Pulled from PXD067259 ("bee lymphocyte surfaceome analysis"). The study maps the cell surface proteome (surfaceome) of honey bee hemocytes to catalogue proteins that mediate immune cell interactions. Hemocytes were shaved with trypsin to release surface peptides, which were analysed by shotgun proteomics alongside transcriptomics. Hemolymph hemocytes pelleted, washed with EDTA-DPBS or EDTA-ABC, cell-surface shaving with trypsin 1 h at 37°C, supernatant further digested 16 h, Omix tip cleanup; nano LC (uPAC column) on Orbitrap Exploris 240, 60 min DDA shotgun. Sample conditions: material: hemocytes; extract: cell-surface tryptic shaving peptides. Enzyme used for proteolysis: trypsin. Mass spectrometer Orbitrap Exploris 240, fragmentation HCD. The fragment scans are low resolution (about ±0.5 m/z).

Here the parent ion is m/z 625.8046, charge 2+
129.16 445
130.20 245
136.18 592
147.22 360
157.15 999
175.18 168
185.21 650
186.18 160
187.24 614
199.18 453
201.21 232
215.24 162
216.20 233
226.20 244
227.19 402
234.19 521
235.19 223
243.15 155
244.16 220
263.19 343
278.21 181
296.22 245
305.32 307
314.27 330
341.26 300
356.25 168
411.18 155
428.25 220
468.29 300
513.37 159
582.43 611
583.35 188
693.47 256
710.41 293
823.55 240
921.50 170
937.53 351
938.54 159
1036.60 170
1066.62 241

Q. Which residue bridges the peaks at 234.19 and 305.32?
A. The residue matching the gap of 71.13 is alanine (A), residue mass 71.04.

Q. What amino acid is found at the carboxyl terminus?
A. K = lysine.

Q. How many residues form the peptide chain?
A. Length: 11 residues.

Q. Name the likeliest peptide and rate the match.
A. {"SPENLQNYASK": "99%"}

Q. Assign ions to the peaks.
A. 157.15 is a2 | 185.21 is b2 | 582.43 is y5 | 136.18 is imm. Y | 234.19 is y2 | 129.16 is y1-H2O | 147.22 is y1 | 937.53 is y8 | 314.27 is b3 | 305.32 is y3 | 468.29 is y4 | 710.41 is y6 | 693.47 is y6-NH3 | 296.22 is b3-H2O | 1066.62 is y9 | 823.55 is y7 | 216.20 is y2-H2O | 428.25 is b4 | 583.35 is y5 M+1 | 513.37 is a5 | 938.54 is y8 M+1 | 411.18 is b4-NH3